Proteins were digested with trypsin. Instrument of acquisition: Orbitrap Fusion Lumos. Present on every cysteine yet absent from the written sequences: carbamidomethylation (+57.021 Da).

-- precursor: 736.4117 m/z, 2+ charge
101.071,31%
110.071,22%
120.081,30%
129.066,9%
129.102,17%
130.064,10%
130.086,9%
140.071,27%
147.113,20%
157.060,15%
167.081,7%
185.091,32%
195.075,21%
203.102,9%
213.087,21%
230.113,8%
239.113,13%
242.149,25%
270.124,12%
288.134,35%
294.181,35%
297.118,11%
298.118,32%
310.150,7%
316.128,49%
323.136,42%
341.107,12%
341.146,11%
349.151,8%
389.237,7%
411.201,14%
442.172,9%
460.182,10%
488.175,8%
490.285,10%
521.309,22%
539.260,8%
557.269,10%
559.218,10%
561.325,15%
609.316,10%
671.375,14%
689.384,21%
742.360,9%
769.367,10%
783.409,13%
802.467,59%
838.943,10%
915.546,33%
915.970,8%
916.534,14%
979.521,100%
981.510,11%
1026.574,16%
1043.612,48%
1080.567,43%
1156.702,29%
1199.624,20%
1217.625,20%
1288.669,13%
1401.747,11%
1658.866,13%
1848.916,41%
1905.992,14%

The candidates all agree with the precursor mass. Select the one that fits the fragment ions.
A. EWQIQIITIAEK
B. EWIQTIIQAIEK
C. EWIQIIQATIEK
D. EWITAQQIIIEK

Answer C: EWIQIIQATIEK. How many b and y ions does each candidate match? 6 for A, 7 for B, 11 for C and 5 for D.

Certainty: 0.99
Labelled peaks: y7 802.467 | b2 316.128 | y9 1043.612 | a2 288.134 | y8 915.546 | b2-H2O 298.118 | imm. Q 101.071 | y10 1156.702 | y6 689.384 | y1 147.113 | y1-H2O 129.102 | y9-NH3 1026.574 | y5 561.325 | y6-H2O 671.375 | b3-H2O 411.201 | y4 490.285 | b4 557.269 | y1-NH3 130.086 | b4-H2O 539.260 | y3 389.237